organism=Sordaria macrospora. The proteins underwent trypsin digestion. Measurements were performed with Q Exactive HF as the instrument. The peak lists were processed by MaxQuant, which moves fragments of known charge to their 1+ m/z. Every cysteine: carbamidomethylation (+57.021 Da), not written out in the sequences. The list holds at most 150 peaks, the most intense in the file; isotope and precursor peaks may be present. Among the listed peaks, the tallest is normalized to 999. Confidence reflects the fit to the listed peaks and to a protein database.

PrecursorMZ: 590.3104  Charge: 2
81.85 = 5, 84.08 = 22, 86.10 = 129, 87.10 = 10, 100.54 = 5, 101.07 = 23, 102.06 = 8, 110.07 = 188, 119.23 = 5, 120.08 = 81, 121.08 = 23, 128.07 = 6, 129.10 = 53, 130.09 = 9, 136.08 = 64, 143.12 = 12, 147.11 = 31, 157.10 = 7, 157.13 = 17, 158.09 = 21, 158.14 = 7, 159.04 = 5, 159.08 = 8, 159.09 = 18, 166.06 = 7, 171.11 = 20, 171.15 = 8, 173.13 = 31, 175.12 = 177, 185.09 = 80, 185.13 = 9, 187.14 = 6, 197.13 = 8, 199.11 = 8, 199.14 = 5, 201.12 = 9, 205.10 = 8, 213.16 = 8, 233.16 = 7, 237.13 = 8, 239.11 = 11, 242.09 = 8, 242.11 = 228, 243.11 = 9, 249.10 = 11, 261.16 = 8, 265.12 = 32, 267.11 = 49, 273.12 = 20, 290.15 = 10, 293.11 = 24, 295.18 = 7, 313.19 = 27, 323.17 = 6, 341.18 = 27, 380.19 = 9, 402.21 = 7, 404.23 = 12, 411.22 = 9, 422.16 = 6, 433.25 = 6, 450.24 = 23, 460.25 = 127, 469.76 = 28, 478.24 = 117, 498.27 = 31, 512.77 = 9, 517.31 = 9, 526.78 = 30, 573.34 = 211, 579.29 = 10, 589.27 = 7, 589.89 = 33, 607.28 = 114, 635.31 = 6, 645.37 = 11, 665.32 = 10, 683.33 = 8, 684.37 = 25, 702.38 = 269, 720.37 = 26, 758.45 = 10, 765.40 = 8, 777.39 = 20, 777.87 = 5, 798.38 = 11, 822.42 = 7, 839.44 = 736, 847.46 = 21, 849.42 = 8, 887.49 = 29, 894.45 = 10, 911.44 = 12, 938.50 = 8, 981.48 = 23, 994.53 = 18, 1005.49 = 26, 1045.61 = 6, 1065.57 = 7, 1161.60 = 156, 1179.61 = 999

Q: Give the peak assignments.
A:
mz,ion
175.12,y1 +R
290.15,y2 +D
460.25,y4 +GL
573.34,y5 +I
702.38,y6 +E
839.44,y7 +H
938.50,y8 +V
469.76,y8^2
498.27,y9^2 +G
526.78,y10^2 +G
128.07,b1 +(fo)-V
185.09,b2 +G
242.11,b3 +G
341.18,b4 +V
478.24,b5 +H
607.28,b6 +E
720.37,b7 +I
777.39,b8 +G
1005.49,b10 +LD
158.09,y1-NH3
273.12,y2-NH3
684.37,y6-H2O
822.42,y7-NH3
411.22,y7-H2O^2
323.17,b4-H2O
380.19,b8-H2O^2
157.10,a2
313.19,a4
450.24,a5
579.29,a6
1179.61,prec
143.12,internal IG-CO
171.11,internal IG
237.13,internal VH
239.11,internal HE-CO
249.10,internal HE-H2O
267.11,internal HE
86.10,imm. L/I
102.06,imm. E
110.07,imm. H
87.10,imm. L/I 13C
243.11,b3 13C

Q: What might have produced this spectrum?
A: (fo)-VGGVHEIGLDR
Probability correct: 0.90

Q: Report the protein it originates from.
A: OPT oligopeptide transporter (SMACR_03063, A0A8S8ZU29), residues 31 to 41.

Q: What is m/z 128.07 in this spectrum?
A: Ion: b1. m/z: 128.07. Corresponds to the first residue (V), charge 1+.

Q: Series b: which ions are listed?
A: b1, b2, b3, b4, b5, b6, b7, b8 and b10.

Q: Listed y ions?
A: y1, y2, y4, y5, y6, y7, y8, y9 and y10.